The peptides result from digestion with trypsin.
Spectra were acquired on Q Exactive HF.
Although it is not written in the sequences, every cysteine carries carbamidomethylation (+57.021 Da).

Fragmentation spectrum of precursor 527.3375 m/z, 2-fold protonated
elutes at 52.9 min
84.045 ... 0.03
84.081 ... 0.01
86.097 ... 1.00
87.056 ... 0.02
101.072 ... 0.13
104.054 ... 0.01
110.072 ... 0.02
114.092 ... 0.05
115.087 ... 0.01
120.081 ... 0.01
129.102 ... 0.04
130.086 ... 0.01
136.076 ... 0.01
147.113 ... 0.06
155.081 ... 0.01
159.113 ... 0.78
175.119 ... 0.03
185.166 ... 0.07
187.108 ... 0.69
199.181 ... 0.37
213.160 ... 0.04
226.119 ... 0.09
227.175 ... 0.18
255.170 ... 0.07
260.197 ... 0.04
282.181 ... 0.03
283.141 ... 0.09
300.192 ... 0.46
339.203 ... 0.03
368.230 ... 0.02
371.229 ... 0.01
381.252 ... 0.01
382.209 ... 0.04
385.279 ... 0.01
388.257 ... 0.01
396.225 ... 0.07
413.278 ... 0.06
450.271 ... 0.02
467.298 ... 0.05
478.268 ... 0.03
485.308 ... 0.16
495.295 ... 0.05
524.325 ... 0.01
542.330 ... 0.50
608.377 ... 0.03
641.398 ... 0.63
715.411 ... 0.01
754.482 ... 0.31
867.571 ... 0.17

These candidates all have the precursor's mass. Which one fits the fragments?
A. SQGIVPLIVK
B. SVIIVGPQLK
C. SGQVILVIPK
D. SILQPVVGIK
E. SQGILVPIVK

Choice B (SVIIVGPQLK). b and y ions matched: 1 for A, 11 for B, 1 for C, 2 for D and 1 for E.

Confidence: firm, 99%
Matched peaks: Q-NH3 immonium (84.045), K-NH3 immonium (84.081), L/I immonium (86.097), Q immonium (101.072), y1-H2O (129.102), y1-NH3 (130.086), y1 (147.113), internal GP (155.081), a2 (159.113), internal VI-CO (185.166), b2 (187.108), internal II-CO (199.181), internal VI (213.160), internal PQ (226.119), internal II (227.175), y2 (260.197), b3-H2O (282.181), internal GPQ (283.141), b3 (300.192), internal PQL (339.203), y3-NH3 (371.229), internal VGPQ (382.209), a4 (385.279), y3 (388.257), internal GPQL (396.225), b4 (413.278), y4-H2O (467.298), y4 (485.308), y5 (542.330), y6 (641.398), y7 (754.482), y8 (867.571)